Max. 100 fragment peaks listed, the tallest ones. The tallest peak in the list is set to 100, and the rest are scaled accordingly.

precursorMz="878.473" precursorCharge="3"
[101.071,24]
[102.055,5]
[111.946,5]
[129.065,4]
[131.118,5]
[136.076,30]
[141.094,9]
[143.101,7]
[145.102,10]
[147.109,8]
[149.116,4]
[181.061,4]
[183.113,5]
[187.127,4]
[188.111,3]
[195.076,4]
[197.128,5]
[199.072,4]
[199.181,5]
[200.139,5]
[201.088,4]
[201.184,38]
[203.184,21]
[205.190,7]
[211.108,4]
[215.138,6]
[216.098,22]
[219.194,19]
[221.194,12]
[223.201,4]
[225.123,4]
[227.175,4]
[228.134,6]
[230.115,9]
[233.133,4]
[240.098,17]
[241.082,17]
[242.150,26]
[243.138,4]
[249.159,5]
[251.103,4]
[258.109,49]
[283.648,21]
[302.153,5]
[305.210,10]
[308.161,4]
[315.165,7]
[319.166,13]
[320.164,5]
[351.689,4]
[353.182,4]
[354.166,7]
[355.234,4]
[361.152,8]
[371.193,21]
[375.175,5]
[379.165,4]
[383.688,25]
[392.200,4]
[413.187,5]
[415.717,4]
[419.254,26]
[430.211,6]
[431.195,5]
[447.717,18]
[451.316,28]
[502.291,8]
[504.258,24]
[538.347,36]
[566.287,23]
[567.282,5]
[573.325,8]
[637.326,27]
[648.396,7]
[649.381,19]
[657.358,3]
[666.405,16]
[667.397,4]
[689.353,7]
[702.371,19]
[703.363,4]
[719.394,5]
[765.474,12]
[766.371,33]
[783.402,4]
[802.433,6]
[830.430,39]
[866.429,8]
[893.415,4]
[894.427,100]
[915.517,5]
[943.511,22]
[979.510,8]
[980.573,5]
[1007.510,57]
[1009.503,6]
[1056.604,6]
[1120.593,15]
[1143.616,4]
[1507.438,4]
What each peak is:
451.32 y(1)
538.35 y(2)
666.41 y(3)
765.47 y(4)
980.57 y(6)
1143.62 y(7)
419.25 b(1)
566.29 b(2)
637.33 b(3)
766.37 b(4)
894.43 b(5)
1007.51 b(6)
1120.59 b(7)
648.40 y(3)-H2O
649.38 y(3)-NH3
502.29 b(2)-CH4SO
573.33 b(3)-CH4SO
702.37 b(4)-CH4SO
830.43 b(5)-CH4SO
943.51 b(6)-CH4SO
1056.60 b(7)-CH4SO
866.43 a(5)
979.51 a(6)
315.17 SQV internal
353.18 EQI-H2O internal
355.23 QII internal
361.15 YSQ-H2O internal
371.19 EQI internal
379.17 YSQ internal
101.07 Imm-Q
102.06 Imm-E
136.08 Imm-Y
305.21 intact tag
567.28 b(2)+i
703.36 b(4)-CH4SO+i
Candidates:
* [+304.2054]-NM[+15.9949]AEQIIQEIYSQVQSK[+304.2054] | 99%
Molecular formula: C100[13C]14H189N29[15N]2O37S
Intensity explained: 53%
Bonds covered: 13 of 16
Source protein: Transketolase (Tkt, P50137)
Measured neutral mass: 2632.397 Da
Residues the ladder does not order: Q8-I10, S12-Q13

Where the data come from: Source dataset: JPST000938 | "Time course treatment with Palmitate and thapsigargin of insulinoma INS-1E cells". Taxonomy: Rattus rattus. Sample conditions: material: INS-1E insulinoma cells; strain: INS-1E. Enzyme used for proteolysis: trypsin. The spectra come from LTQ Orbitrap Velos, and fragmentation was by HCD.